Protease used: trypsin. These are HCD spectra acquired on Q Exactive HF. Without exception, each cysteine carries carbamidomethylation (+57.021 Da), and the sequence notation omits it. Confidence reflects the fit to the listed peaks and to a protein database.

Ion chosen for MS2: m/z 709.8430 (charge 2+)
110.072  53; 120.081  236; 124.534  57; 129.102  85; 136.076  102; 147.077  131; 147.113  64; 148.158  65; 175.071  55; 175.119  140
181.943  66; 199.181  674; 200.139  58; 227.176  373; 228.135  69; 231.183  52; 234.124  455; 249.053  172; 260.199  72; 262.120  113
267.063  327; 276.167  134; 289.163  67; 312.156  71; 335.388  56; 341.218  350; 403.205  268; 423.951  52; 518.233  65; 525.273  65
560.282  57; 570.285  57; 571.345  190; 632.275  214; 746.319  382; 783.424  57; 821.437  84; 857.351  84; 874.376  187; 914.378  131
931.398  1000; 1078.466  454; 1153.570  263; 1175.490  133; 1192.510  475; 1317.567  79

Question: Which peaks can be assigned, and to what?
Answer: y1 = 175.119; y2 = 289.163; y3 = 403.205; y4 = 518.233; y5 = 632.275; y6 = 746.319; y7 = 874.376; y8 = 931.398; y9 = 1078.466; y10 = 1192.510; b2 = 227.176; b3 = 341.218; y7-NH3 = 857.351; y8-NH3 = 914.378; y10-NH3 = 1175.490; a2 = 199.181; internal LN-CO = 200.139; internal LN = 228.135; internal NF-CO = 234.124; internal NF = 262.120; imm. F = 120.081

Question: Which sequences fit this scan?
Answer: LLNFGQNNDNNR
Certainty: confident

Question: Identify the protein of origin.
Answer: Protein high chlorophyll fluorescent 107 (HCF107, Q8RWG2, Arabidopsis thaliana), residues 569 to 580 (other genes whose proteins hold it: 4).